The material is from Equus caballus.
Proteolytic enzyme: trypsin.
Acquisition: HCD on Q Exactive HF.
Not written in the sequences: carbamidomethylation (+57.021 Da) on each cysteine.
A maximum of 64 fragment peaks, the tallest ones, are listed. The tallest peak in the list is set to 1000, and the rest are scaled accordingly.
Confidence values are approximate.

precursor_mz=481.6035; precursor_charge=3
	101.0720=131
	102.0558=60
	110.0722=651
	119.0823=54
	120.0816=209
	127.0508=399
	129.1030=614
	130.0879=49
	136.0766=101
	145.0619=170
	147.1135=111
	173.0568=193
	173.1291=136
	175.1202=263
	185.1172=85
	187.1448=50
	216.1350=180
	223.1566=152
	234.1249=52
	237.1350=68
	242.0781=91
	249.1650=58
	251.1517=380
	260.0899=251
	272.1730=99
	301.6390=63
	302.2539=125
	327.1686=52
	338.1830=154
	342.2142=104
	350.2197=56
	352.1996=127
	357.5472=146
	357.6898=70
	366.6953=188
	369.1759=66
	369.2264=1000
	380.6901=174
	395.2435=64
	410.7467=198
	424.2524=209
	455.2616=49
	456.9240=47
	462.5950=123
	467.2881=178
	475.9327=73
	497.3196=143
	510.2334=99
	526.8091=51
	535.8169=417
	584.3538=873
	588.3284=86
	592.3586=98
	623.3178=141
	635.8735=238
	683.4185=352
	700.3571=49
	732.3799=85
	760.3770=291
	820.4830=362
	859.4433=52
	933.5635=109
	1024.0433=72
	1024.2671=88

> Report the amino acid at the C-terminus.
It is arginine (R).

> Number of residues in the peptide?
13 residues in total.

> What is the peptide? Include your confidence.
GDSLHLHVSKPPR
Match confidence: near certain

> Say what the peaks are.
110.0722	imm. H
145.0619	a2
173.0568	b2
175.1202	y1
185.1172	y3²⁺
216.1350	int SK
223.1566	int LH-CO
237.1350	int HV
242.0781	b3-H2O
249.1650	y4²⁺
251.1517	int LH
260.0899	b3
272.1730	y2
338.1830	int SLH
342.2142	y6²⁺
350.2197	int LHV
352.1996	y3-NH3
369.2264	y3
380.6901	b7²⁺
395.2435	y10³⁺
410.7467	y7²⁺
424.2524	y11³⁺
462.5950	y12³⁺
467.2881	y8²⁺
475.9327	precursor-NH3³⁺
497.3196	y4
510.2334	b5
526.8091	y9-H2O²⁺
535.8169	y9²⁺
584.3538	y5
592.3586	y10²⁺
623.3178	b6
635.8735	y11²⁺
683.4185	y6
732.3799	a7
760.3770	b7
820.4830	y7
859.4433	b8
933.5635	y8